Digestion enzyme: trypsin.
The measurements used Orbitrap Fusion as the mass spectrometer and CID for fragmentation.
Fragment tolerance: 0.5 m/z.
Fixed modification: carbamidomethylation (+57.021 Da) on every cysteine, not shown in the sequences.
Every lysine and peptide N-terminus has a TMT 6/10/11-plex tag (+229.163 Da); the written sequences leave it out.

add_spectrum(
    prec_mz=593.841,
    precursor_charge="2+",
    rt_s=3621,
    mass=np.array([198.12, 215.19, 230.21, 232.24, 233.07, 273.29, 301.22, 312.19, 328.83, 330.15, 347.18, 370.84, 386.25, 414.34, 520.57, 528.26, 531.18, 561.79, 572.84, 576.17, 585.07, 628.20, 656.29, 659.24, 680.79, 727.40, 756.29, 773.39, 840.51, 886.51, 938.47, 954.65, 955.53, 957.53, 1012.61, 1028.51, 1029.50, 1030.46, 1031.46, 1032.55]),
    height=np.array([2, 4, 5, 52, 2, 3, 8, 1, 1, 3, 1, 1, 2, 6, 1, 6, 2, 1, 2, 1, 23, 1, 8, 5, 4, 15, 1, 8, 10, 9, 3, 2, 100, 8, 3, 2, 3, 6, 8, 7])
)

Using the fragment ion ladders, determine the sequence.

The precursor at m/z 593.841 with charge 2+ has a neutral mass of 1185.667 Da.

y ladder (C-terminus first), start = water + proton (19.018):
y2 232.24: +213.22 = maybe G + R, or N + V; order not shown
y3 347.18: +114.94 = D
y? 659.24: +312.06 = a gap consistent with R + R
y? 773.39: +114.15 = N
y? 886.51: +113.12 = L/I
Beyond the last y ion, up to the whole peptide (MH+): 300.16 = A with the terminal +229.16

b series, reading in from the N-terminus, initial value a proton (1.007):
b1 301.22: +300.21 = A with the terminal +229.16
b2 414.34: +113.12 = L/I
b3 528.26: +113.92 = N
b? 656.29: +128.03 = maybe Q, or A + G; order not shown
b? 727.40: +71.11 = A
b? 840.51: +113.11 = L/I
b? 955.53: +115.02 = D
b? 1012.61: +57.08 = G
From the final b ion to the whole peptide (MH+ minus water): 156.05 = R

That gives ALN{128.03}ALDGR; these steps do not settle the rest. Leu and Ile weigh the same, so both are written L.

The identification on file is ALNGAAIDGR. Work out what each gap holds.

GA weighs 128.059, for the gap of 128.03.
Peptide mass: 1185.667 Da (calculated).

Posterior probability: 99%
Peak identities: 215.19 = y(2)-NH3, 232.24 = y(2), 273.29 = a(1), 301.22 = b(1), 347.18 = y(3), 386.25 = a(2), 414.34 = b(2), 528.26 = b(3), 585.07 = p-H2O²⁺, 656.29 = b(5), 659.24 = y(7), 727.40 = b(6), 773.39 = y(8), 840.51 = b(7), 886.51 = y(9), 938.47 = b(8)-NH3, 955.53 = b(8), 1012.61 = b(9)